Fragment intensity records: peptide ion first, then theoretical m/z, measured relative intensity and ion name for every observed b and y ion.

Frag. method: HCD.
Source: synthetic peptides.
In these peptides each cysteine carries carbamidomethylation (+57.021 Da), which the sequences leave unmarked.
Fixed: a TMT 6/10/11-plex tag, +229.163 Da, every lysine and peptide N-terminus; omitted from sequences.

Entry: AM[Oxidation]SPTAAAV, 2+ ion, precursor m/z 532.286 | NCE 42
m_z = 118.086, rel = 32, id = y1
m_z = 189.123, rel = 34, id = y2
m_z = 301.207, rel = 15, id = b1
m_z = 448.243, rel = 27, id = b2
m_z = 535.275, rel = 100, id = b3
m_z = 733.375, rel = 45, id = b5
m_z = 804.412, rel = 52, id = b6
m_z = 875.449, rel = 17, id = b7

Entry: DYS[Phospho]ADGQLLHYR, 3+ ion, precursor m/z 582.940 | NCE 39
m_z = 175.119, rel = 100, id = y1
m_z = 238.124, rel = 43, id = y3^2
m_z = 294.666, rel = 9, id = y4^2
m_z = 338.182, rel = 65, id = y2
m_z = 345.197, rel = 44, id = b1
m_z = 351.208, rel = 5, id = y5^2
m_z = 475.241, rel = 95, id = y3
m_z = 508.260, rel = 30, id = b2
m_z = 588.325, rel = 99, id = y4
m_z = 701.409, rel = 56, id = y5
m_z = 829.468, rel = 5, id = y6
m_z = 861.323, rel = 4, id = b5
m_z = 886.489, rel = 9, id = y7
m_z = 1001.516, rel = 5, id = y8
m_z = 1046.403, rel = 5, id = b7

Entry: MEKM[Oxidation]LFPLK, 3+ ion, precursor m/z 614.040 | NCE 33
m_z = 376.276, rel = 20, id = y1
m_z = 497.777, rel = 10, id = b4^2
m_z = 554.319, rel = 30, id = b5^2
m_z = 586.413, rel = 100, id = y3
m_z = 627.853, rel = 70, id = b6^2
m_z = 733.481, rel = 20, id = y4